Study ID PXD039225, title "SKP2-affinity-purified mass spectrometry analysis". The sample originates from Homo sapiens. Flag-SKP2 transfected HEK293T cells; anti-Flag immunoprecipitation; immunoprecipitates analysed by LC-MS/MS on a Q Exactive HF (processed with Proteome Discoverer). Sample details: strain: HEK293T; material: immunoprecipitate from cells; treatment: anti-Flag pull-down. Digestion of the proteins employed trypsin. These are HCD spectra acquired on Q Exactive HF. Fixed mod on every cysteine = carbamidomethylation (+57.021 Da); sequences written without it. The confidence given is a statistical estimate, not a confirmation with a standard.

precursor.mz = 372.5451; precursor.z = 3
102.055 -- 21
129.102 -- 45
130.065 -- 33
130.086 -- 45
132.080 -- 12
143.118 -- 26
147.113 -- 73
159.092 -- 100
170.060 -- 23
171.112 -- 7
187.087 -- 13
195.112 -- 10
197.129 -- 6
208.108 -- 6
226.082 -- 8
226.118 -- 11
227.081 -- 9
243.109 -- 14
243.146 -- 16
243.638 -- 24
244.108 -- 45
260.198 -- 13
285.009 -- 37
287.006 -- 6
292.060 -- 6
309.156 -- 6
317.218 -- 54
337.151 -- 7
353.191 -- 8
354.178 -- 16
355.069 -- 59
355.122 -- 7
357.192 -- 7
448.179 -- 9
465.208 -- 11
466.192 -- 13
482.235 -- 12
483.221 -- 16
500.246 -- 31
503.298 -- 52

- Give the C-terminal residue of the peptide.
  The residue is lysine (K).

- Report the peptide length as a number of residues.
  9 amino acid residues.

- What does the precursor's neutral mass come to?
  Neutral mass = 3 × (m/z − 1.00728) = 1114.613 Da.

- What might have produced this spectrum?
  KNQEIWGIK (almost certain, 99%)

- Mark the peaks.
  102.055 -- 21 [E immonium]
129.102 -- 45 [y1-H2O]
130.065 -- 33 [unknown]
130.086 -- 45 [y1-NH3]
132.080 -- 12 [unknown]
143.118 -- 26 [int. GI-CO]
147.113 -- 73 [y1]
159.092 -- 100 [W immonium]
170.060 -- 23 [unknown]
171.112 -- 7 [int. GI]
187.087 -- 13 [unknown]
195.112 -- 10 [unknown]
197.129 -- 6 [unknown]
208.108 -- 6 [unknown]
226.082 -- 8 [unknown]
226.118 -- 11 [b2-NH3]
227.081 -- 9 [unknown]
243.109 -- 14 [int. NQ]
243.146 -- 16 [b2]
243.638 -- 24 [y4-NH3++]
244.108 -- 45 [int. WG]
260.198 -- 13 [y2]
285.009 -- 37 [unknown]
287.006 -- 6 [unknown]
292.060 -- 6 [unknown]
309.156 -- 6 [unknown]
317.218 -- 54 [y3]
337.151 -- 7 [unknown]
353.191 -- 8 [b3-H2O]
354.178 -- 16 [b3-NH3]
355.069 -- 59 [unknown]
355.122 -- 7 [unknown]
357.192 -- 7 [int. IWG]
448.179 -- 9 [unknown]
465.208 -- 11 [unknown]
466.192 -- 13 [unknown]
482.235 -- 12 [b4-H2O]
483.221 -- 16 [b4-NH3]
500.246 -- 31 [b4]
503.298 -- 52 [y4]